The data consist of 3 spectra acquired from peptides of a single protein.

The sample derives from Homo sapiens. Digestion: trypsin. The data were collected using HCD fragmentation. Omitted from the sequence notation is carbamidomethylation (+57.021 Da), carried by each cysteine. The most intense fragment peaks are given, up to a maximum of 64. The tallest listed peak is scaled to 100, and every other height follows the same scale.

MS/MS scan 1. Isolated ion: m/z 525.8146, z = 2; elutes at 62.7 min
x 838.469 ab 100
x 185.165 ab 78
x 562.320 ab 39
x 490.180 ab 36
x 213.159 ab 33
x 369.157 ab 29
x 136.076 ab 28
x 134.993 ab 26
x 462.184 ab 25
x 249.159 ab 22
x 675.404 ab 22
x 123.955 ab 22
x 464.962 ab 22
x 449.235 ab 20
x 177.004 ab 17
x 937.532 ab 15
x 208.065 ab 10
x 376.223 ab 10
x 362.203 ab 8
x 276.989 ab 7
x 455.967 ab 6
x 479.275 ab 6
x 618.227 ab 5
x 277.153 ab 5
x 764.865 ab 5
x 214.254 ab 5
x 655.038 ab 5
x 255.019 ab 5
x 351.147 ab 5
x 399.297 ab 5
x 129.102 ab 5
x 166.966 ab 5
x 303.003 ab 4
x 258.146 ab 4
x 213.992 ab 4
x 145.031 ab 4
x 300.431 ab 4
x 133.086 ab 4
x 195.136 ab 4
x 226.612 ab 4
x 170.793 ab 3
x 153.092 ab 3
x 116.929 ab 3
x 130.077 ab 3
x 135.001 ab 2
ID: IVYIISSQK (99%)
Ion assignments:
  838.469 y7
  185.165 a2
  562.320 y5
  213.159 b2
  136.076 immonium Y
  249.159 YI-28 internal
  675.404 y6
  449.235 y4
  937.532 y8
  376.223 b3
  362.203 y3
  277.153 YI internal
  129.102 y1-18
  258.146 y2-17

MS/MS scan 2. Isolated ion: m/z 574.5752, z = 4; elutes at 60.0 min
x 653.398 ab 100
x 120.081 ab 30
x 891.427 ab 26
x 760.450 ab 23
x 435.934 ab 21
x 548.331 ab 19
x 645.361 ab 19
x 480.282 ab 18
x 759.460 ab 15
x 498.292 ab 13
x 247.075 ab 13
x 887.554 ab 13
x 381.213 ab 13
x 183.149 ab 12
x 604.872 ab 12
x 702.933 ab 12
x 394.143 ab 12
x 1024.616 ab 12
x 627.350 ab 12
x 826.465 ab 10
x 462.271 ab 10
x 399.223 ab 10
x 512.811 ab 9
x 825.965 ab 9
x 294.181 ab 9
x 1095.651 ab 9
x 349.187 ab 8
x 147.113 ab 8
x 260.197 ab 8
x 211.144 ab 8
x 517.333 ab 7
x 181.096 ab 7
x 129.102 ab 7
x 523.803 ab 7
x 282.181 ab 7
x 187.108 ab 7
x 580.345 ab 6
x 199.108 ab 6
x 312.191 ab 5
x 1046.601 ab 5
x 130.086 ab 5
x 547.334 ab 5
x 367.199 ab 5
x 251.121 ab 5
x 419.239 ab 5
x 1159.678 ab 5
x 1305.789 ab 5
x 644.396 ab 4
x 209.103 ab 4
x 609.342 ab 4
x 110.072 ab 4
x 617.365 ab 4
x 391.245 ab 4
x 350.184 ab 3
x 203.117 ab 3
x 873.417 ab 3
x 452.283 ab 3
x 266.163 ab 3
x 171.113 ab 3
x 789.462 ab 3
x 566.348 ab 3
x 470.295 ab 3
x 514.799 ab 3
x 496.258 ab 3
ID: PTLSVFMDVPLAHKLEGSLLK (99%)
Ion assignments:
  653.398 y12^2
  120.081 immonium F
  891.427 b8
  760.450 y14^2
  435.934 y12^3
  548.331 y10^2
  645.361 b6
  480.282 b5-18
  759.460 y7
  498.292 b5
  247.075 MD internal
  887.554 y8
  381.213 b4-18
  183.149 PL-28 internal
  604.872 y11^2
  702.933 y13^2
  394.143 FMD internal
  1024.616 y9
  627.350 b6-18
  826.465 y15^2+i
  399.223 b4
  512.811 y9^2
  825.965 y15^2
  294.181 b3-18
  1095.651 y10
  147.113 y1
  260.197 y2
  211.144 PL internal
  517.333 y5
  181.096 b2-18
  129.102 y1-18
  282.181 PLA internal
  187.108 SV internal
  199.108 b2
  312.191 b3
  130.086 y1-17
  547.334 PLAHK internal
  419.239 PLAH internal
  1305.789 y12
  644.396 y12-18^2
  209.103 AH internal
  110.072 immonium H
  617.365 a6
  873.417 b8-18
  266.163 HK internal
  171.113 a2
  470.295 a5

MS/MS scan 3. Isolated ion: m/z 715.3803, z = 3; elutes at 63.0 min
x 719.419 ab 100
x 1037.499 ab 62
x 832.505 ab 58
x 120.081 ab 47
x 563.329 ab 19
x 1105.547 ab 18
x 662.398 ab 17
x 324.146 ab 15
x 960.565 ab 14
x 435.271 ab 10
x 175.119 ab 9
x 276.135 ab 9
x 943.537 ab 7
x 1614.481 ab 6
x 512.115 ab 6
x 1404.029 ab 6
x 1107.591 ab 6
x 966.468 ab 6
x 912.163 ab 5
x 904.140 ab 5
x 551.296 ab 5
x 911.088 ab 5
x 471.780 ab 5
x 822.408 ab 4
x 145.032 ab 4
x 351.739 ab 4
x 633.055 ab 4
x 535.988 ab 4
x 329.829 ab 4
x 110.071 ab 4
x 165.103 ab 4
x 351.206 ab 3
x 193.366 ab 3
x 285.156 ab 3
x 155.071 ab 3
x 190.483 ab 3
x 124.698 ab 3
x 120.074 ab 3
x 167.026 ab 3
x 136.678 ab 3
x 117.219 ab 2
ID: VGGVHTVGDSGAFQLGVQFLR (99%)
Ion assignments:
  719.419 y6
  1037.499 b12
  832.505 y7
  120.081 immonium F
  563.329 y4
  662.398 y5
  960.565 y8
  435.271 y3
  175.119 y1
  276.135 FQ internal
  943.537 y8-17
  966.468 b11
  551.296 b6
  822.408 b9
  110.071 immonium H
  285.156 GVQ internal

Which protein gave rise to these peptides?
Putative aspartate aminotransferase, cytoplasmic 2 (GOT1L1, Q8NHS2).

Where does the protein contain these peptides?
PTLSVFMDVPLAHKLEGSLLK (2-22), VGGVHTVGDSGAFQLGVQFLR (100-120), IVYIISSQK (128-136).

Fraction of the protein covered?
Of the 421 residues in the protein, the peptides cover 51, or 12%.